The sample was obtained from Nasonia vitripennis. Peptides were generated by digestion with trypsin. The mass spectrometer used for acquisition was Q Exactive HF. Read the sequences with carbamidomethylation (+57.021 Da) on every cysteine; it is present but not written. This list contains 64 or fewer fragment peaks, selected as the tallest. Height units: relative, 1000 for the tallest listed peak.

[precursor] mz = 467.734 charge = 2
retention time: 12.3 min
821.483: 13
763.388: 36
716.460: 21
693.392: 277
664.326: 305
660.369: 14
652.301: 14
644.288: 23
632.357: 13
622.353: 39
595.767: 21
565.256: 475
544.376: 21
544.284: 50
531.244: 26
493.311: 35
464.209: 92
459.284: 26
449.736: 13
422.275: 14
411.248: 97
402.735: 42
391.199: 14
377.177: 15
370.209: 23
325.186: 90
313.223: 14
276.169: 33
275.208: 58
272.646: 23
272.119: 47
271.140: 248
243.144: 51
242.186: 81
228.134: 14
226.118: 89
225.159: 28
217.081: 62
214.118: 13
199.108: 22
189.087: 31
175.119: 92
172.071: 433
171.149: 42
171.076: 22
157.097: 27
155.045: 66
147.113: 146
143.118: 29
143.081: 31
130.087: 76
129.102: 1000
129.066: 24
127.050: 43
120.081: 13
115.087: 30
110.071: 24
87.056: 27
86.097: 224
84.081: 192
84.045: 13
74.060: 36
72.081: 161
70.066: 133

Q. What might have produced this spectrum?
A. GNVVTSSDR (99%)

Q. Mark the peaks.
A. 72.081 is immonium V, 74.060 is immonium T, 87.056 is immonium N, 155.045 is b2-NH3, 172.071 is b2, 175.119 is y1, 243.144 is a3, 271.140 is b3, 370.209 is b4, 377.177 is y3, 464.209 is y4, 565.256 is y5, 664.326 is y6, 763.388 is y7

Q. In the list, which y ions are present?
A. y1, y3, y4, y5, y6 and y7.